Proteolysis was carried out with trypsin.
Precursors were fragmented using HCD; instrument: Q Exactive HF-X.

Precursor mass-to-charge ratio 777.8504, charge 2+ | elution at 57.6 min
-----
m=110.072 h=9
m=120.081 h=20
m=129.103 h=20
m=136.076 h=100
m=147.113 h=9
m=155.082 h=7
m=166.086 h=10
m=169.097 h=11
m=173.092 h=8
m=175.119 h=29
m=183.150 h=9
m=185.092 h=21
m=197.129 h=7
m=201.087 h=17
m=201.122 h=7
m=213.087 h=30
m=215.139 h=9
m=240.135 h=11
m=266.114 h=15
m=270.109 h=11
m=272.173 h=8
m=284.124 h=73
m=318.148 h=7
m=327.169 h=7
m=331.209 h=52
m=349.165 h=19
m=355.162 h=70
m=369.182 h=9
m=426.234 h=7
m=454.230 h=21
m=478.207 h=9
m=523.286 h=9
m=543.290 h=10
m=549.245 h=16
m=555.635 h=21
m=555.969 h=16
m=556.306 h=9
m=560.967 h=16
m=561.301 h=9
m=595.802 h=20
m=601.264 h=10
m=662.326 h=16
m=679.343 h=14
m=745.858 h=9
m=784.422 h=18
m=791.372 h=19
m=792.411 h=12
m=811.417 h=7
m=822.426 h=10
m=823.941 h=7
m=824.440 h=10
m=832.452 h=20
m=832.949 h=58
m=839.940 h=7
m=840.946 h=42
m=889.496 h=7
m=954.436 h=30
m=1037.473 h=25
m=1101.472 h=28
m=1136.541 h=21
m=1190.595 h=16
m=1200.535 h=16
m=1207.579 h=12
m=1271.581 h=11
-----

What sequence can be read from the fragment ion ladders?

Taking the precursor at m/z 777.8504 with its charge of 2+, we get a neutral mass of 1553.686 Da.

y-ion series, C-terminus onward, starting at 19.018 (water plus a proton):
y1 175.119: +156.101 = R
y? 349.165: +174.046 = maybe S + S
y? 478.207: +129.042 = E
y? 549.245: +71.038 = A
y? 662.326: +113.081 = L/I
y? 791.372: +129.046 = E
y? 954.436: +163.064 = Y
y? 1101.472: +147.036 = M(+15.99)
y? 1200.535: +99.063 = V
y? 1271.581: +71.046 = A
From the end of the y ladder to the whole peptide (MH+): 283.11 = perhaps P + W (order unknown)

The b series goes from the N-terminus, and its starting value is a proton (1.007):
b2 213.087: +212.080 = perhaps D + P (order unknown)
b3 284.124: +71.037 = A
b4 355.162: +71.038 = A
b5 454.230: +99.068 = V
b6 601.264: +147.034 = M(+15.99)

From these steps alone: [212.080]AAVM[Oxidation]YELAE[174.046]R. I and L are not distinguished.

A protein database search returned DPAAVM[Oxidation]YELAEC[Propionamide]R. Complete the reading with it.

212.080 Da is DP, whose residues add up to 212.080.
174.046 Da is C[Propionamide], whose residues add up to 174.046.
The whole peptide comes to 1553.685 Da, against 1553.686 measured.

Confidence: 0.90
Fragment matches:
| m/z | ion |
|---|---|
| 136.076 | immonium Y |
| 169.097 | int(PA) |
| 173.092 | int(AE-CO) |
| 175.119 | y1+ |
| 185.092 | a2+ |
| 201.087 | int(AE) |
| 213.087 | b2+ |
| 240.135 | int(PAA) |
| 266.114 | b3-H2O+ |
| 284.124 | b3+ |
| 318.148 | int(AVM[Oxidation]) |
| 327.169 | a4+ |
| 349.165 | y2+ |
| 355.162 | b4+ |
| 426.234 | a5+ |
| 454.230 | b5+ |
| 478.207 | y3+ |
| 549.245 | y4+ |
| 601.264 | b6+ |
| 662.326 | y5+ |
| 791.372 | y6+ |
| 954.436 | y7+ |
| 1037.473 | y8-CH4SO+ |
| 1101.472 | y8+ |
| 1136.541 | y9-CH4SO+ |
| 1200.535 | y9+ |
| 1207.579 | y10-CH4SO+ |
| 1271.581 | y10+ |